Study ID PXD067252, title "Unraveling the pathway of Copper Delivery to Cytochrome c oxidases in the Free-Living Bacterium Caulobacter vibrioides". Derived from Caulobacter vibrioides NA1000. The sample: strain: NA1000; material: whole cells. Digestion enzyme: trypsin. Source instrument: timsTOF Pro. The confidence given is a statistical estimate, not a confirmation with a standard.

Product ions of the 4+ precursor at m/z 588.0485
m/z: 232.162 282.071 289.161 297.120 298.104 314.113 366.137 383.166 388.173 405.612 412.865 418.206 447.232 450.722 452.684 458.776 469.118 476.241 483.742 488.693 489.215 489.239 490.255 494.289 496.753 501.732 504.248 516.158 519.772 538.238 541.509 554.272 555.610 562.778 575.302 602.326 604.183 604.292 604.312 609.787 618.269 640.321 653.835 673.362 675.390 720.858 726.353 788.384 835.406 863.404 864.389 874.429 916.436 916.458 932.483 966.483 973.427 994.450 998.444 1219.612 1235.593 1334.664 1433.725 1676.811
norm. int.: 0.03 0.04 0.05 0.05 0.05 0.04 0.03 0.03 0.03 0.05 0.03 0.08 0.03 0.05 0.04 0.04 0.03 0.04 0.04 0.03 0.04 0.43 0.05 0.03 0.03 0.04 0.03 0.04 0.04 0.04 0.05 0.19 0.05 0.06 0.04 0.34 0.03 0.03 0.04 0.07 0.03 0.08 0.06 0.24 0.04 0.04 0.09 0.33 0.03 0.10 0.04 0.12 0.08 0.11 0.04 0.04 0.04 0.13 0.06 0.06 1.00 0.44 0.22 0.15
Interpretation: DRAPQASHMLQVVQDALAENR, probability 99%
Chemical formula: C97H161N33O33S
Precursor error: -0.3 ppm
Bond coverage: 13 of 20
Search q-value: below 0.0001
Protein's organism: Caulobacter vibrioides
Measured neutral mass: 2348.165 Da
Marked peaks: 1235.59 b11+; 1334.66 b12+; 489.24 y4+; 602.33 y5+; 788.38 y7+; 673.36 y6+; 1433.73 b13+; 554.27 b10++; 1676.81 b15+; 994.45 b9+; 874.43 b16++; 916.46 y8+; 863.40 b8+; 726.35 b7+; 418.21 y3+; 609.79 b11-NH3++; 289.16 y2+; 966.48 b18++; 489.22 b9-NH3++